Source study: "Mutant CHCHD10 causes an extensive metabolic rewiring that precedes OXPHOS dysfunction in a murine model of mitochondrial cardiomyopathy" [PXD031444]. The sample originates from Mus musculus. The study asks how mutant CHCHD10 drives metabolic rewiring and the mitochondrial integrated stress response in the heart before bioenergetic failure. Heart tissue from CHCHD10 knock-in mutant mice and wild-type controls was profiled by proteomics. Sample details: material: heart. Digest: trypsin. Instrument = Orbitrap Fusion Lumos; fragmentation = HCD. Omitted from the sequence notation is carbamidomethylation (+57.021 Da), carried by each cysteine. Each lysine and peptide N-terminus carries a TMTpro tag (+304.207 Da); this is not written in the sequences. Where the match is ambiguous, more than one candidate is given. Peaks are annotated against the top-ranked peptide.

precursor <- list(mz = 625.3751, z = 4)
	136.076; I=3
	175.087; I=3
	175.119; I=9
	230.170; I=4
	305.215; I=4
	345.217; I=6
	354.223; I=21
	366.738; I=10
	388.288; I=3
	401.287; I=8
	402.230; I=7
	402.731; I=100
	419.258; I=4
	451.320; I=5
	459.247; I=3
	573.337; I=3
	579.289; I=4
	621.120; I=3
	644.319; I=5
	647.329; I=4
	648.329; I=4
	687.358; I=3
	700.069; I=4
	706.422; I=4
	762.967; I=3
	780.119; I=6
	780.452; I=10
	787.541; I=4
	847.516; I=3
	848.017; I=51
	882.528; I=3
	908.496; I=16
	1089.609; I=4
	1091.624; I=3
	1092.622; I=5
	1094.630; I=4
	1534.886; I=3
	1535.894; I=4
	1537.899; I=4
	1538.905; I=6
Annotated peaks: 175.119 = y1, 305.215 = tag ion, 345.217 = b3++, 401.287 = y3, 402.731 = b4++, 573.337 = y5, 621.120 = p-NH3++++, 700.069 = b14+++, 706.422 = y10++, 762.967 = y11++, 848.017 = y13++, 908.496 = y8
Proposed sequence: LRDN[+0.9840]GLLAKPTHGDIIR
Conf.: secure, 99%
Runners-up: nothing close
Modifications: deamidation on N4
Theoretical neutral mass: 2497.4626 Da
Intensity explained: 60%
Backbone bonds with an ion: 8 of 16
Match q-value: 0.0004
Organism: Mus musculus